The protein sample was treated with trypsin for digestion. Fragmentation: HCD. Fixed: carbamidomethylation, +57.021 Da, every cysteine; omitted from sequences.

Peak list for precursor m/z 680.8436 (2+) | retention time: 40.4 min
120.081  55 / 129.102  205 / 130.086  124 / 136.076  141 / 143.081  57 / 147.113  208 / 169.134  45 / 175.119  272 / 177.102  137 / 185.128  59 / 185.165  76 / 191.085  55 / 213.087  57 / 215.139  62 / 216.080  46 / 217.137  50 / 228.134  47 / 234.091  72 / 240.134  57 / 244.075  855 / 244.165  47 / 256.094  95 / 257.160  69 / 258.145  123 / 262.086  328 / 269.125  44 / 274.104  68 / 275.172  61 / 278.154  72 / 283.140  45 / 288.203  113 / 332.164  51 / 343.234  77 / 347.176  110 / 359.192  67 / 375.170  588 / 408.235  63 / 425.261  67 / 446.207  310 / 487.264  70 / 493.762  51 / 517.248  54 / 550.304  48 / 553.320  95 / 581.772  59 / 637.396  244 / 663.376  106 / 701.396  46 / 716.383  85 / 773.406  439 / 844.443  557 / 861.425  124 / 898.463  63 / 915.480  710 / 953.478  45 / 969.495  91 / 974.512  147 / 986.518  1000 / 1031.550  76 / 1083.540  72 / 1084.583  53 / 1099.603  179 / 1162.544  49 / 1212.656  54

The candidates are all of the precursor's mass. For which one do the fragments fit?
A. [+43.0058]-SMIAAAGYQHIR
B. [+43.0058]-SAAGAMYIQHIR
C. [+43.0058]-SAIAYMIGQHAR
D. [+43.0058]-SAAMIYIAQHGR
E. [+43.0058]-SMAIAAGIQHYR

A, namely [+43.0058]-SMIAAAGYQHIR. In terms of matched b and y ions, the counts are 16 for A, 5 for B, 1 for C, 3 for D and 10 for E.

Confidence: firm, 99%
Peaks accounted for:
  986.518 y(9)
  244.075 b(2)-H2O
  915.480 y(8)
  375.170 b(3)
  844.443 y(7)
  773.406 y(6)
  262.086 b(2)
  446.207 b(4)
  175.119 y(1)
  1099.603 y(10)
  136.076 imm Y
  288.203 y(2)
  347.176 a(3)
  553.320 y(4)
  969.495 y(9)-NH3
  716.383 y(5)
  234.091 a(2)
  425.261 y(3)
  408.235 y(3)-NH3
  185.128 int(IA)
  143.081 int(AA)
  517.248 b(5)
  493.762 y(9)^2
  550.304 y(10)^2